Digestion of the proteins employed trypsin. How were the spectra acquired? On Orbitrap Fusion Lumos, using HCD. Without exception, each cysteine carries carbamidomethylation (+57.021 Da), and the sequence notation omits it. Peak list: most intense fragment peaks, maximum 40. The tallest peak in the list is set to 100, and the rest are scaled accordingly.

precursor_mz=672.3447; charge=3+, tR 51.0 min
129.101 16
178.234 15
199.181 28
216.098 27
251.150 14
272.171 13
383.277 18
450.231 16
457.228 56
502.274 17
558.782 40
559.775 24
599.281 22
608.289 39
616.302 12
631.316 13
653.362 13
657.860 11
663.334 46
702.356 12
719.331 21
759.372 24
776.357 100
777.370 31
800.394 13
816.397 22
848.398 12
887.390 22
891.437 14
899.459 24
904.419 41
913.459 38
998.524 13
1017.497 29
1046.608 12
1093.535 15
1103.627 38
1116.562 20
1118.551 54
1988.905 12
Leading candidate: NTAVQAGSAVVLQGGEETQR, strong, 90%
PTMs: none
Molecular formula: C82H139N27O32
Monoisotopic mass: 2014.0079 Da
Precursor error: +2.1 ppm
Intensity explained: 35%
Backbone bonds with an ion: 7 of 19
Order not shown by the fragments: N1-T2, A3-A9, G15-R20
Fragment matches: 216.098 is b2; 558.782 is y10^2; 719.331 is y6; 776.357 is y7; 800.394 is b9; 887.390 is y8-NH3; 899.459 is b10; 904.419 is y8; 998.524 is b11; 1017.497 is y9; 1116.562 is y10